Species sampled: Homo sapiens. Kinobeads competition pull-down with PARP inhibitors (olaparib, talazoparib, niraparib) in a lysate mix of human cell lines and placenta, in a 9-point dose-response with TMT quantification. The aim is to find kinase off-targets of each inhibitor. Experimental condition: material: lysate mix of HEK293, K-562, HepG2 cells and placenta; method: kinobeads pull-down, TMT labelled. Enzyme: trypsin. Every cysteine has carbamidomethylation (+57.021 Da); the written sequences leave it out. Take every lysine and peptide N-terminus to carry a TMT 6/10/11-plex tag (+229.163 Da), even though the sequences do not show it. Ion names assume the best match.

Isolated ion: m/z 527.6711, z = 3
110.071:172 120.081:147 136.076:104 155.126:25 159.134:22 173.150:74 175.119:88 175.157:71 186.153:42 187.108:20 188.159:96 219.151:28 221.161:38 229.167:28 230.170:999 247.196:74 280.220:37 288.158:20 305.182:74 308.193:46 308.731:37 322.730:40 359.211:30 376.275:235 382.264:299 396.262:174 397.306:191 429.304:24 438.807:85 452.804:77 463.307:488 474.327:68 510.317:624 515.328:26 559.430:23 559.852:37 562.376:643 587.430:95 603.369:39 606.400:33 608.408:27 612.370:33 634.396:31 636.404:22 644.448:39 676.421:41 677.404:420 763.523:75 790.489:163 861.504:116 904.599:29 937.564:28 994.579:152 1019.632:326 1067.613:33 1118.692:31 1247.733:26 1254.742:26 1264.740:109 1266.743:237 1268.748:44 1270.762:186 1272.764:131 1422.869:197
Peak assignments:
| m/z | ion |
|---|---|
| 120.081 | imm(F) |
| 187.108 | int(VS) |
| 230.170 | whole tag |
| 322.730 | b2^2+ |
| 376.275 | y1 |
| 396.262 | b3^2+ |
| 452.804 | b4^2+ |
| 463.307 | y2 |
| 510.317 | b5^2+ |
| 559.430 | a1 |
| 559.852 | b6^2+ |
| 562.376 | y3 |
| 587.430 | b1 |
| 603.369 | b7^2+ |
| 644.448 | b2 |
| 677.404 | y4 |
| 763.523 | a3 |
| 790.489 | y5 |
| 904.599 | b4 |
| 937.564 | y6 |
| 994.579 | y7 |
| 1019.632 | b5 |
| 1118.692 | b6 |
Peptide matches:
1. KGFIDVSK (very strong, 99%)
Modifications: only the fixed ones | Elemental formula: C65[13C]12H128N13[15N]3O18 | Theoretical neutral mass: 1579.9906 Da | Precursor error: +0.5 ppm | Intensity explained: 61% | Backbone bonds with an ion: 7 of 7 | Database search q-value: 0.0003 | Organism: Homo sapiens | Precursor neutral mass: 1579.991 Da | Residues whose order the peaks leave open: none